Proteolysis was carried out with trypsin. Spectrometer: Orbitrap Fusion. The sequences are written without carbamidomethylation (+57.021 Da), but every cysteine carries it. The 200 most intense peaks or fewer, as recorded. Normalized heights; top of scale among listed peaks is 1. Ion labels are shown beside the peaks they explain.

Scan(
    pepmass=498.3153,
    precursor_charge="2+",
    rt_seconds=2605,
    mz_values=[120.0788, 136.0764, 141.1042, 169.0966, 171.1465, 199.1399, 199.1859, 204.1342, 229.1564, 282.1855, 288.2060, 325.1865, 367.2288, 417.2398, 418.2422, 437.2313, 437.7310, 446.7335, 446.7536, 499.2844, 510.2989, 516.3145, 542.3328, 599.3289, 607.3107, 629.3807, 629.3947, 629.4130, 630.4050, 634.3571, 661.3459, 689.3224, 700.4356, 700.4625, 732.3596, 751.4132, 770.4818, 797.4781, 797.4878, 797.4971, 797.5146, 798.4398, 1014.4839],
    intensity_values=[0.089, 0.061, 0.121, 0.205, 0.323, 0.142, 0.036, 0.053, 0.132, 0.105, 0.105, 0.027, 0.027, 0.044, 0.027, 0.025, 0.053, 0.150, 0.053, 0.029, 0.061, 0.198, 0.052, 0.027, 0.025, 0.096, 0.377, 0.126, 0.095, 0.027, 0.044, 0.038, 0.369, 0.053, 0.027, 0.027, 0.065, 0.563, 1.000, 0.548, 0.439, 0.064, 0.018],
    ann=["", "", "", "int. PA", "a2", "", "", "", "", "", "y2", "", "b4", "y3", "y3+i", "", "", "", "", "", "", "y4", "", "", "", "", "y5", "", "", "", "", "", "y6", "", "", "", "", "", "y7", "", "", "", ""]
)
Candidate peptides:
1. VVPALVELR, 99%
Modified residues: none; Monoisotopic mass: 994.6175 Da; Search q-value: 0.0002